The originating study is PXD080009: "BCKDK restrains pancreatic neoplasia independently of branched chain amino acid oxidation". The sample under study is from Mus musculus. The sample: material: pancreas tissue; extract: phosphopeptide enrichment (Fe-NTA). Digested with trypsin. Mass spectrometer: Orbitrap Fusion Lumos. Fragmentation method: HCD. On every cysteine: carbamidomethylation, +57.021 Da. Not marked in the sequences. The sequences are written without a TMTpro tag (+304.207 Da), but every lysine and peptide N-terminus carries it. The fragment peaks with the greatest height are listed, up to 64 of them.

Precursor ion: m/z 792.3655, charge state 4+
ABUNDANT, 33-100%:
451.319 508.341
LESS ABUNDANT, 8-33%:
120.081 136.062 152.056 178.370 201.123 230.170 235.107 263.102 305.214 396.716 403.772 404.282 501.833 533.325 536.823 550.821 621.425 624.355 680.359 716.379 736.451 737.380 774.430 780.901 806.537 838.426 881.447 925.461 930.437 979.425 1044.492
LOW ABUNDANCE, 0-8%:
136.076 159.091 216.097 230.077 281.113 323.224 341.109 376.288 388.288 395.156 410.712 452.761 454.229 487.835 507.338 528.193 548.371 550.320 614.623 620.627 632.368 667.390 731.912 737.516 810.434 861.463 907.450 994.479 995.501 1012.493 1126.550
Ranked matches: {"KS[Phospho]PVFS[Phospho]DEDS[Phospho]DLDFDIGK": "99%"}
Mods: phosphorylation on S2, phosphorylation on S6 and phosphorylation on S10
Formula: C112[13C]21H210N23[15N]6O52P3
Mass error: -2.8 ppm
Backbone bonds with an ion: 8 of 17
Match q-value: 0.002
Protein's organism: Mus musculus
Neutral mass: 3165.433 Da
Annotation:
ion	m/z
immonium F	120.081
int(DF-CO)	235.107
int(DF)	263.102
cleaved tag	305.214
b2-H3PO4++	403.772
y1	451.319
b2++	452.761
b4-H3PO4++	501.833
y2	508.341
b4++	550.821
y3	621.425
b5++	624.355
b7-H3PO4++	716.379
y4	736.451
b1	737.516
b8-H3PO4++	780.901
b2-H3PO4	806.537
b11-H3PO4++	979.425